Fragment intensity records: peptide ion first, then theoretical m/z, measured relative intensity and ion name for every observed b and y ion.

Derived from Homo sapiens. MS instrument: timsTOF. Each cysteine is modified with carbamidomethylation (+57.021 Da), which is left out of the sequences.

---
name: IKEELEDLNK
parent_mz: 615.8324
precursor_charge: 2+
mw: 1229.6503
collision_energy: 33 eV
mz: [242.186,371.229,374.240,489.267,613.356,618.309,731.393,857.425,860.436,970.509,989.479,1117.573]
relInt: [34,69,40,100,46,62,66,58,57,66,64,36]
ann: ["b2","b3","y3","y4","b5","y5","y6","b7","y7","b8","y8","y9"]

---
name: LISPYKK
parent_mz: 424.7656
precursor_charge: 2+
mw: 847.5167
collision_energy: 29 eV
mz: [275.208,314.207,438.271,535.324,574.324,622.356,735.440]
relInt: [34,67,57,98,29,100,86]
ann: ["y2","b3","y3","y4","b5","y5","y6"]

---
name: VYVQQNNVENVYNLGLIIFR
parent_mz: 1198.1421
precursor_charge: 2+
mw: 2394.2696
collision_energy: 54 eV
mz: [435.271,490.266,548.355,618.325,661.440,718.461,732.367,831.545,846.410,945.479,945.588,1108.651,1188.564,1207.720,1287.633,1321.763,1450.696,1450.805]
relInt: [60,65,61,20,48,97,33,37,40,45,26,67,36,100,9,31,38,18]
ann: ["y3","b4","y4","b5","y5","y6","b6","y7","b7","b8","y8","y9","b10","y10","b11","y11","b12","y12"]

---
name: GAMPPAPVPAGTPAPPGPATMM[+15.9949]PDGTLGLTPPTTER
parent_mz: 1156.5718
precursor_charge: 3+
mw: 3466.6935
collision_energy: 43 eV
mz: [350.685,401.209,405.209,525.249,700.362,721.370,727.878,801.396,801.410,889.460,914.494,971.516,1047.529,1084.600,1127.048,1211.093,1215.619,1261.617,1290.128,1374.173,1409.725,1454.749]
relInt: [88,55,88,75,100,91,43,46,47,50,30,46,17,55,42,69,8,31,34,64,7,7]
ann: ["y6++","y7++","y3","b6","y6","b8","y14++","y15++","y7","b10","y8","y9","b12","y10","y22++","y24++","b14","y25++","y26++","y28++","b16","y14"]

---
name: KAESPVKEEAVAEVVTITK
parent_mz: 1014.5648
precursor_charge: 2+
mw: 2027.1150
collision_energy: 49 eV
mz: [361.245,416.214,462.292,612.335,740.430,869.473]
relInt: [64,33,100,61,61,23]
ann: ["y3","b4","y4","b6","b7","b8"]

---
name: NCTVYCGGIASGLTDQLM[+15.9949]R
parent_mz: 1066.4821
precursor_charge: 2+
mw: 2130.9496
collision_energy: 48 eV
mz: [376.129,475.197,638.260,678.324,779.372,798.291,949.477,1036.509,1107.546,1183.487,1353.593]
relInt: [86,100,83,31,50,100,57,14,67,13,91]
ann: ["b3","b4","b5","y5","y6","b6","y8","y9","y10","b11","b13"]

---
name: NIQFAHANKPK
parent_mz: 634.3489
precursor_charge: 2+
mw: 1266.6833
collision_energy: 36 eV
mz: [244.166,356.193,486.303,557.341,574.298,694.399,711.357,765.437,782.394,896.437,912.505,1024.532,1040.564]
relInt: [99,100,25,47,54,74,8,56,19,61,80,69,78]
ann: ["y2","b3","y4","y5","b5","y6","b6","y7","b7","b8","y8","b9","y9"]

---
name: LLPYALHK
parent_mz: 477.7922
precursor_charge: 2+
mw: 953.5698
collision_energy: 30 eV
mz: [284.172,397.256,468.293,631.356,728.409,841.493]
relInt: [100,67,28,91,81,43]
ann: ["y2","y3","y4","y5","y6","y7"]

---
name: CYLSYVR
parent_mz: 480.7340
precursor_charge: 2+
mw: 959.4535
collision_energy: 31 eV
mz: [274.187,437.185,437.251,524.283,637.367,786.349,800.430]
relInt: [40,52,36,44,100,45,20]
ann: ["y2","b3","y3","y4","y5","b6","y6"]

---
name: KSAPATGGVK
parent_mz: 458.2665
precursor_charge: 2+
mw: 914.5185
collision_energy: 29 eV
mz: [287.171,360.224,455.261,461.272,613.330,629.362,670.352,700.399,769.420,787.431]
relInt: [38,79,55,45,89,100,64,37,49,34]
ann: ["b3","y4","b5","y5","b7","y7","b8","y8","b9","y9"]

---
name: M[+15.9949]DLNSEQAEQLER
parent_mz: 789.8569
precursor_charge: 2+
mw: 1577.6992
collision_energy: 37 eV
mz: [263.070,304.162,376.154,417.246,490.197,545.304,577.229,674.347,706.271,745.384,873.442,905.367,1002.485,1089.517,1316.644]
relInt: [41,29,100,66,82,58,49,53,27,68,14,29,62,20,68]
ann: ["b2","y2","b3","y3","b4","y4","b5","y5","b6","y6","y7","b8","y8","y9","y11"]

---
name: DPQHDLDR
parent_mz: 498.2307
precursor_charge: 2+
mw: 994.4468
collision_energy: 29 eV
mz: [175.119,341.146,403.230,478.204,518.257,593.231,655.316,706.315,783.374]
relInt: [20,15,15,22,31,11,100,24,25]
ann: ["y1","b3","y3","b4","y4","b5","y5","b6","y6"]

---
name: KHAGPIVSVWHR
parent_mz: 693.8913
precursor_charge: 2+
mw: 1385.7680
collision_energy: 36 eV
mz: [266.161,337.198,498.257,604.357,684.358,783.426,993.563,1121.621]
relInt: [98,60,100,18,52,28,22,60]
ann: ["b2","b3","y3","b6","y5","y6","y8","y10"]

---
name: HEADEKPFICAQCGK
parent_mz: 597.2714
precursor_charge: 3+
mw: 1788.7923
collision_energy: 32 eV
mz: [338.146,453.173,540.752,563.261,582.215,614.277,669.321,710.310,713.825,723.291,836.375,983.444,1080.496]
relInt: [40,43,100,5,79,31,30,45,53,41,86,43,5]
ann: ["b3","b4","y9++","y5","b5","b10++","y11++","b6","b12++","y6","y7","y8","y9"]